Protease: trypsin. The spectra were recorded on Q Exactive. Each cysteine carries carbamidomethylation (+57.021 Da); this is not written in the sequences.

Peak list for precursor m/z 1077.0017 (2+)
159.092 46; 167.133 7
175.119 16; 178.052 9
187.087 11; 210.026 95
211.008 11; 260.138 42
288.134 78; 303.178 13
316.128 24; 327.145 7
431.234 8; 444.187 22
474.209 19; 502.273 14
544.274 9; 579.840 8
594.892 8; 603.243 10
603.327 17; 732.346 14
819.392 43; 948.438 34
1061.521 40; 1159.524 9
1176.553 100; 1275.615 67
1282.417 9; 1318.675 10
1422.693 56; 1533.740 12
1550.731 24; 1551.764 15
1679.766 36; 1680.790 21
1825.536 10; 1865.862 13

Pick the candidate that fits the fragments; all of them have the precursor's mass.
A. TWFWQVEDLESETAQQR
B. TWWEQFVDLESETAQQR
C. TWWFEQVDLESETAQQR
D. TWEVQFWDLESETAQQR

Candidate B: TWWEQFVDLESETAQQR. b and y ions that find a matching peak: 11 for A, 16 for B, 14 for C and 11 for D.

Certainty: 99%
Peak labels:
| m/z | ion |
|---|---|
| 159.092 | imm(W) |
| 175.119 | y1+ |
| 260.138 | a2+ |
| 288.134 | b2+ |
| 303.178 | y2+ |
| 316.128 | WE internal |
| 431.234 | y3+ |
| 444.187 | WEQ internal |
| 474.209 | b3+ |
| 502.273 | y4+ |
| 603.327 | y5+ |
| 819.392 | y7+ |
| 948.438 | y8+ |
| 1061.521 | y9+ |
| 1159.524 | y10-NH3+ |
| 1176.553 | y10+ |
| 1275.615 | y11+ |
| 1422.693 | y12+ |
| 1550.731 | y13+ |
| 1679.766 | y14+ |
| 1865.862 | y15+ |